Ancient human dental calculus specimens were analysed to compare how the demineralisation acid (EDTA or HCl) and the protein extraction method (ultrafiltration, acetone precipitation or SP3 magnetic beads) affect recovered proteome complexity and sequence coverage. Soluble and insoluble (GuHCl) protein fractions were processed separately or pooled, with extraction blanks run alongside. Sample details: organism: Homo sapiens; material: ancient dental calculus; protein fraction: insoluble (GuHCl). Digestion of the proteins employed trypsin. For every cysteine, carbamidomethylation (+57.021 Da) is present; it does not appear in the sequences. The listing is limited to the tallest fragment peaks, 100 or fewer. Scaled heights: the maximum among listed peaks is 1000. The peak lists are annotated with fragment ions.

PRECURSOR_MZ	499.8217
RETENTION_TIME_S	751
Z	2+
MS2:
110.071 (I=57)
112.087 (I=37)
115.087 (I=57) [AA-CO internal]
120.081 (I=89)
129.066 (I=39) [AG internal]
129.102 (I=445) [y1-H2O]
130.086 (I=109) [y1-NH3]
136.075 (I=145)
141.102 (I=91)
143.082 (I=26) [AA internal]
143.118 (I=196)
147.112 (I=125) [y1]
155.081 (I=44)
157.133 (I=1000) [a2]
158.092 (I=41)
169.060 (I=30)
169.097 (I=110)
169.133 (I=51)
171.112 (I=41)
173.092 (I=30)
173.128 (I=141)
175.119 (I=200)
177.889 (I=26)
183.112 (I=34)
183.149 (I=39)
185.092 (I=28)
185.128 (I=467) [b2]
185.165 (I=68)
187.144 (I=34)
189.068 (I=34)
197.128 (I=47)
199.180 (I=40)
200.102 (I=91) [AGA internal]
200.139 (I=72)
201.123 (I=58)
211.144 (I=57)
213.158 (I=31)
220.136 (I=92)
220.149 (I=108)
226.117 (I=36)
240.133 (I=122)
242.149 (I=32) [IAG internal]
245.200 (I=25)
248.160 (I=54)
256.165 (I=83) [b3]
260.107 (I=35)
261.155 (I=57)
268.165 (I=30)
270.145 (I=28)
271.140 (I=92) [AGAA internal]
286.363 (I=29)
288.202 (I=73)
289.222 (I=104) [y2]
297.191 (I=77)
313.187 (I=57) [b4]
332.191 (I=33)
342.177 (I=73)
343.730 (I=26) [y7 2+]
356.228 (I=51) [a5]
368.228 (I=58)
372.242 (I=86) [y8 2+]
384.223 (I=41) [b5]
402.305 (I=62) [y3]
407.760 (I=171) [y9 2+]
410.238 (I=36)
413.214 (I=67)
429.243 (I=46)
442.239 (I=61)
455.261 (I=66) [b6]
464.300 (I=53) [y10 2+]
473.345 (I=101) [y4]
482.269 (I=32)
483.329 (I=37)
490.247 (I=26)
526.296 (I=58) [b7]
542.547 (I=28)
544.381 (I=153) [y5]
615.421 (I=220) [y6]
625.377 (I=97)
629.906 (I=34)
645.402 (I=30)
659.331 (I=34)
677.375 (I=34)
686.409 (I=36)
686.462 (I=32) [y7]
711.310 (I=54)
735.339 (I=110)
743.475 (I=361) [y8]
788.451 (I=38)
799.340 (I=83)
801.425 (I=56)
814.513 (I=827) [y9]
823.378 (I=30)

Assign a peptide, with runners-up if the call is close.
1. AIAGAAAALK(me)K (prob. 0.90)

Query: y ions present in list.
y1, y2, y3, y4, y5, y6, y7, y8, y9 and y10.

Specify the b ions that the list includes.
b2, b3, b4, b5, b6 and b7.

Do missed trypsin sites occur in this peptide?
None present.